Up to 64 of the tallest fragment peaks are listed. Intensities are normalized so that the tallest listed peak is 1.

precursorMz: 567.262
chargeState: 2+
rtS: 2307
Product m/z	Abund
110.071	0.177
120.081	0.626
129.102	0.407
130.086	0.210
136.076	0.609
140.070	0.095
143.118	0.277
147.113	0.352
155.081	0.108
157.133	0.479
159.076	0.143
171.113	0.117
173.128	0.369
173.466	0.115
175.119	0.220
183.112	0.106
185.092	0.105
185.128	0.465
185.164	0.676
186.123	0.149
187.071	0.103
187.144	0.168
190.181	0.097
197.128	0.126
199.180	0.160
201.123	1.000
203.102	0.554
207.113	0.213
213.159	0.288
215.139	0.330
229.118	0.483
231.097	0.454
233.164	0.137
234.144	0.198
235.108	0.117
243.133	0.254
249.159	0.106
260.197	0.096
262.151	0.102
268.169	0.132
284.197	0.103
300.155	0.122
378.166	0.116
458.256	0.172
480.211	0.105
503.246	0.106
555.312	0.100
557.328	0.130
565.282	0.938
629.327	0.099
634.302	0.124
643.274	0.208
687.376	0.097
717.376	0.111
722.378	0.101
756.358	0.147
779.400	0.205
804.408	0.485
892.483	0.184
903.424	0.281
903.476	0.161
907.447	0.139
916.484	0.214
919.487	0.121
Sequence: TEFLYMDSK
Confidence in the match: very high
Modifications: none | Theoretical neutral mass: 1132.5111 Da | Share of listed intensity explained: 28% | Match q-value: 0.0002 | Residues whose order the peaks leave open: T1-E2, M6-D7
Ions assigned: immonium F (120.081), immonium Y (136.076), a2 (203.102), b2 (231.097), y1-H2O (129.102), y1 (147.113), y7 (903.424), y1-NH3 (130.086), y5 (643.274), y2 (234.144), y6 (756.358), b3 (378.166), y4 (480.211)

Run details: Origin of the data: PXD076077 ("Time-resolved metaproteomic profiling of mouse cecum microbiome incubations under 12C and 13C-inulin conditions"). Proteolytic enzyme: trypsin. Measured on Orbitrap Fusion (HCD).